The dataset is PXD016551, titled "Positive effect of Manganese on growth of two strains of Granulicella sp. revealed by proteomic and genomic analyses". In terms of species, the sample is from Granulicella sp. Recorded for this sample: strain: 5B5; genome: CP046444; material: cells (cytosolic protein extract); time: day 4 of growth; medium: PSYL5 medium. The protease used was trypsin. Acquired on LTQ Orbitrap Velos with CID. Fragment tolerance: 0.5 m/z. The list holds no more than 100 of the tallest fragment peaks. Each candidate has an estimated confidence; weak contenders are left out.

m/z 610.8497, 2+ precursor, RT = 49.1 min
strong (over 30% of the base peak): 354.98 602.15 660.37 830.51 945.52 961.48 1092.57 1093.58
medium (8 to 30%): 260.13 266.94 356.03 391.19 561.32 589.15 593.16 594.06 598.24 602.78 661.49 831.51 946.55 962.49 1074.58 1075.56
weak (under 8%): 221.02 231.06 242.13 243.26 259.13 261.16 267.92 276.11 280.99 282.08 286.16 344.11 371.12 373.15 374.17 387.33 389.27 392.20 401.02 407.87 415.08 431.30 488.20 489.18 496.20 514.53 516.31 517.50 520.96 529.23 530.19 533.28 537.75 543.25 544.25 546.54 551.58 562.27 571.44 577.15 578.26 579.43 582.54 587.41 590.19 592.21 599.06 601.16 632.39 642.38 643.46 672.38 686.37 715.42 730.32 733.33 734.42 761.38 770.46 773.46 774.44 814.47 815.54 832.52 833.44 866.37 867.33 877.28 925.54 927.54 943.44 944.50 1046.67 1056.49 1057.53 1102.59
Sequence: KFDGIATVEIK (0.99)
Monoisotopic mass: 1219.6812 Da | Matched intensity: 65% | Bonds covered: 10 of 10 | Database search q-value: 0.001 | Neutral mass: 1219.685 Da | Order taken from the database: none
Peaks accounted for:
242.13  y2-18
259.13  b2-17
260.13  y2
276.11  b2
373.15  b3-18
374.17  b3-17
389.27  y3
391.19  b3
392.20  b3 13C
488.20  y4
533.28  a5
543.25  b5-18
544.25  b5-17
561.32  b5
562.27  b5 13C
589.15  y5
590.19  y5 13C
602.15  prec-18^2+
602.78  prec-17^2+
632.39  b6
642.38  y6-18
660.37  y6
661.49  y6 13C
715.42  b7-18
733.33  b7
734.42  b7 13C
773.46  y7
774.44  y7 13C
814.47  b8-18
830.51  y8
831.51  y8 13C
927.54  y9-18
943.44  b9-18
944.50  b9-17
945.52  y9
946.55  y9 13C
961.48  b9
962.49  b9 13C
1056.49  b10-18
1074.58  b10
1092.57  y10
1093.58  y10 13C